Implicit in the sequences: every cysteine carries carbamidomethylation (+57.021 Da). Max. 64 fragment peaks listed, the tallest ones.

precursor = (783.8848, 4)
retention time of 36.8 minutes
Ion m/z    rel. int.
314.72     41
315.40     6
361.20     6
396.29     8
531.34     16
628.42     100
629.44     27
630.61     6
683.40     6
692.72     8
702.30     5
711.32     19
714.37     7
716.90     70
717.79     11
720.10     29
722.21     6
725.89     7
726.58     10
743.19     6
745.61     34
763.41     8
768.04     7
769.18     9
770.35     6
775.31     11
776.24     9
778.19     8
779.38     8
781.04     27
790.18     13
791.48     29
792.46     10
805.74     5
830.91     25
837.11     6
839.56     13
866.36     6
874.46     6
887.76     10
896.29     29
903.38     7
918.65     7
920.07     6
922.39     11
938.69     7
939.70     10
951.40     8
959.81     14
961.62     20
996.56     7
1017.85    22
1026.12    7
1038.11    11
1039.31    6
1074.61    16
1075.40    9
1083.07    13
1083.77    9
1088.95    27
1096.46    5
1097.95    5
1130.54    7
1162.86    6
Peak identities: y6^2 = 314.72, y7^2 = 396.29, y5 = 531.34, y6 = 628.42, y6+i = 629.44, b13^2 = 790.18, y7 = 791.48, y7+i = 792.46, b14^2 = 839.56, b15^2 = 896.29, y8 = 938.69, b16^2 = 939.70, b18^2 = 996.56, b19-H2O^2 = 1038.11
Peptide: CDIDIRKDLYANTVLSGGTTM(+15.99)YPGIADR via the M+1 peak [good]
Intensity explained: 35%
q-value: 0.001

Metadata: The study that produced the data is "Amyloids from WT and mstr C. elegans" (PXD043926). Derived from Caenorhabditis elegans. Sample details: strain: N2; genotype: wild type; material: whole worms; time: young adult; extract: amyloid enrichment (water-recovered, NaCl-precipitated insoluble fraction). Digestion of the proteins employed trypsin. Measured on Orbitrap Fusion Lumos (HCD). Low-resolution MS/MS; allow 0.5 m/z on fragment masses.